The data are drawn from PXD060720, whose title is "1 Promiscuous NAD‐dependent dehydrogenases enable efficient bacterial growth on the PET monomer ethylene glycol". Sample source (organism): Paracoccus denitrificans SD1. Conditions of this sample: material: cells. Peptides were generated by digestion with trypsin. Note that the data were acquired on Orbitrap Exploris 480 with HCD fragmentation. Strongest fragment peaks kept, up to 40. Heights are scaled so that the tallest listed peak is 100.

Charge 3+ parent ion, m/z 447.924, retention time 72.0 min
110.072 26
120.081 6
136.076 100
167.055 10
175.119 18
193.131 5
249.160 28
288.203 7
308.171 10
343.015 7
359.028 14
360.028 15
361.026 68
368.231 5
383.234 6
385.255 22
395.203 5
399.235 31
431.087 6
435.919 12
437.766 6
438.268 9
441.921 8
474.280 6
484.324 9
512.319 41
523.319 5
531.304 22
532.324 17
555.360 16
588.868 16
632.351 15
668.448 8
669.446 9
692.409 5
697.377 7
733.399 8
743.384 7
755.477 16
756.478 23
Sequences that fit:
- RLELPTTGWLR (0.99)
Modified residues: none | Formula: C61H100N18O16 | Matched intensity: 26% | Cleavages seen: 8 of 10 | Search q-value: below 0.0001 | Order not shown by the fragments: R1-E3
Peak assignments:
175.119	y_1
288.203	y_2
474.280	y_3
531.304	y_4
632.351	y_5
733.399	y_6
399.235	b_3
512.319	b_4
692.409	b_6-H2O
484.324	a_4
441.921	p-H2O(3+)